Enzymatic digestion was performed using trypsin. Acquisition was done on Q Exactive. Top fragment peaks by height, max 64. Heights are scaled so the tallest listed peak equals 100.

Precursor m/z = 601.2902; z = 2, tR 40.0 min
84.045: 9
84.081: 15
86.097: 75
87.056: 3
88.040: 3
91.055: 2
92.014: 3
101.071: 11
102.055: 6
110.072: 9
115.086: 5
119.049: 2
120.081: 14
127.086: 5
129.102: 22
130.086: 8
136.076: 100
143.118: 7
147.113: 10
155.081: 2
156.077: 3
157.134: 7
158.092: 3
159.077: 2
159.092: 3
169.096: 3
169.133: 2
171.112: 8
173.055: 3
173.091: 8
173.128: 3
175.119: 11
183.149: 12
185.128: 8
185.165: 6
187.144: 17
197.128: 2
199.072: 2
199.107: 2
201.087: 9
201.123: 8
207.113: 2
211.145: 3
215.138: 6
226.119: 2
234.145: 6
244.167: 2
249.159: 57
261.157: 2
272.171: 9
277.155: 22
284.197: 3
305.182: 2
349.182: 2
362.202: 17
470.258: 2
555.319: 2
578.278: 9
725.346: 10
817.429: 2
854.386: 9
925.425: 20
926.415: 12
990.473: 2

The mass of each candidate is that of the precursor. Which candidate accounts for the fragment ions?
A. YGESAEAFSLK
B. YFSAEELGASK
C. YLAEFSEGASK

C

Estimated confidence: 0.99
Labelled peaks: 84.045 [immonium E-H2O], 84.081 [immonium K-NH3], 86.097 [immonium L/I], 102.055 [immonium E], 120.081 [immonium F], 129.102 [y1-H2O], 130.086 [y1-NH3], 136.076 [immonium Y], 147.113 [y1], 157.134 [int LA-CO], 159.077 [int AS], 173.091 [int AE-CO], 185.128 [int LA], 201.087 [int AE], 234.145 [y2], 249.159 [a2], 277.155 [b2], 305.182 [y3], 362.202 [y4], 578.278 [y6], 725.346 [y7], 854.386 [y8], 925.425 [y9]